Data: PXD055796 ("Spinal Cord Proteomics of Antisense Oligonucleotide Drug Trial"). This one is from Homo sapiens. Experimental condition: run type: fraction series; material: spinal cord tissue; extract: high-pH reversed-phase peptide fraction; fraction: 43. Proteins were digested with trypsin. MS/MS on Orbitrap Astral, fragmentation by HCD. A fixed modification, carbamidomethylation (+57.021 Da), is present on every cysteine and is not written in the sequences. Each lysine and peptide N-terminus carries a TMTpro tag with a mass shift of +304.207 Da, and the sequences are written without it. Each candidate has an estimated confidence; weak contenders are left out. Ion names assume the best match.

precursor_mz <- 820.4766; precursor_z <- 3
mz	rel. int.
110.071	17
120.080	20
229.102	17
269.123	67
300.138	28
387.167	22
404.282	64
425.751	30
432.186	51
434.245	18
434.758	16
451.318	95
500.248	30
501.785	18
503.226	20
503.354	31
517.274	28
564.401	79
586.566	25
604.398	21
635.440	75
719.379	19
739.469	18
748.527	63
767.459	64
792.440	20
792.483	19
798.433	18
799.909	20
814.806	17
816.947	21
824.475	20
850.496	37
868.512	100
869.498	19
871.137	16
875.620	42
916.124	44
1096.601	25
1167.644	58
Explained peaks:
451.318  y1
564.401  y2
635.440  y3
748.527  y4
404.282  b1
503.354  b2
604.398  b3
767.459  b4
868.512  b5
1096.601  b7
1167.644  b8
850.496  b5-H2O
739.469  a4
814.806  prec-NH3^3
229.102  PM internal
269.123  PGN internal
300.138  PMA internal
432.186  PGNY internal
What it could be:
1) VVTYTPMAPGNYLIAIK (99%)
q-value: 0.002 | Neutral mass: 2458.408 Da | Residues the ladder does not order: P6-M7, P9-L13